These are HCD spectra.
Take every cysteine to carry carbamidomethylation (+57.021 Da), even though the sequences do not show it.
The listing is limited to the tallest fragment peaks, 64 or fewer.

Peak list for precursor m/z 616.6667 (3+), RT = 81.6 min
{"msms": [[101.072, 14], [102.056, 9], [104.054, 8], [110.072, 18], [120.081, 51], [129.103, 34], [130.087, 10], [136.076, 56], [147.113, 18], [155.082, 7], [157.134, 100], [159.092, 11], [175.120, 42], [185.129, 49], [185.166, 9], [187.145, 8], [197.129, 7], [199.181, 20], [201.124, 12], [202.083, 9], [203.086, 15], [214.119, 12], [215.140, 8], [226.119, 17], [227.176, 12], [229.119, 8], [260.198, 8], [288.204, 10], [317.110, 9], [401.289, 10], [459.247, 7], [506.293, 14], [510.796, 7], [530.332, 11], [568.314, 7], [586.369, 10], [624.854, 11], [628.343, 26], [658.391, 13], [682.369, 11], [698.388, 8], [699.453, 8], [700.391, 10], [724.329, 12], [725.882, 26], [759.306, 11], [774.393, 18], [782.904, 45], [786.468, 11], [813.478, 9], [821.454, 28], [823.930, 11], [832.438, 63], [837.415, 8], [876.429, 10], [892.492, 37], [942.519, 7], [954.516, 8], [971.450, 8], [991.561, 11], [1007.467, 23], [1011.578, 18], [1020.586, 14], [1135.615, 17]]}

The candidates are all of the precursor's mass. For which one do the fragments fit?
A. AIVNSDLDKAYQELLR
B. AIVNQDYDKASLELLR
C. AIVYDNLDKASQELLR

Option A: AIVNSDLDKAYQELLR. How many b and y ions does each candidate match? 17 for A, 8 for B and 8 for C.

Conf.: 99%
Fragment assignments:
101.07,immonium Q
102.06,immonium E
136.08,immonium Y
157.13,a(2)
175.12,y(1)
185.13,b(2)
199.18,LL-CO internal
201.12,DL-CO internal
202.08,NS internal
214.12,VN internal
227.18,LL internal
229.12,DL internal
288.20,y(2)
317.11,NSD internal
401.29,y(3)
510.80,y(8)^2
530.33,y(4)
568.31,y(9)^2
624.85,y(10)^2
658.39,y(5)
682.37,y(11)^2
725.88,y(12)^2
774.39,y(13)-NH3^2
782.90,y(13)^2
821.45,y(6)
823.93,y(14)-NH3^2
832.44,y(14)^2
892.49,y(7)
1020.59,y(8)
1135.62,y(9)